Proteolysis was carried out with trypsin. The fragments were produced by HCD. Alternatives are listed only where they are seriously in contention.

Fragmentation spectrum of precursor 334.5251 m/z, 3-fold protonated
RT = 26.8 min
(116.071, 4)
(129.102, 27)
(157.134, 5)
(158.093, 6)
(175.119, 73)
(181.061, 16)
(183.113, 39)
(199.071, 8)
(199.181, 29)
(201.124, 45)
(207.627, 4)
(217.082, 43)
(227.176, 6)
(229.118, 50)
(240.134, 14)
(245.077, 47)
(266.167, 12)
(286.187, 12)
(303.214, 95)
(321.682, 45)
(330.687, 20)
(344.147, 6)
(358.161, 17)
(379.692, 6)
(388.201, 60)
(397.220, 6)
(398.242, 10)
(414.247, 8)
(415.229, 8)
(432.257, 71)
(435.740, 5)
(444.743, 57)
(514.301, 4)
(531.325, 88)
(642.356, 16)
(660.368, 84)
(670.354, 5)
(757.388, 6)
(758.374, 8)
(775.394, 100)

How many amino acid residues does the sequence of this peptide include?
8 residues.

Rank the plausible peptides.
ILDEVEKR
Estimated probability: 99%
Competing matches: nothing close

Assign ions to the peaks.
y1-NH3 158.093 | y1 175.119 | a2 199.181 | int(LD-CO) 201.124 | y3-H2O++ 207.627 | int(DE-CO) 217.082 | b2 227.176 | int(LD) 229.118 | int(DE) 245.077 | y4++ 266.167 | y2-NH3 286.187 | y2 303.214 | y5-H2O++ 321.682 | y5++ 330.687 | int(DEV) 344.147 | int(LDE) 358.161 | y6-NH3++ 379.692 | y6++ 388.201 | y3-H2O 414.247 | y3-NH3 415.229 | y3 432.257 | y7-H2O++ 435.740 | y7++ 444.743 | y4-NH3 514.301 | y4 531.325 | y5-H2O 642.356 | y5 660.368 | y6-H2O 757.388 | y6-NH3 758.374 | y6 775.394

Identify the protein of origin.
DENN domain-containing protein 2A (DENND2A, Q9ULE3), residues 680 to 687; it is shared, with other genes numbering 2.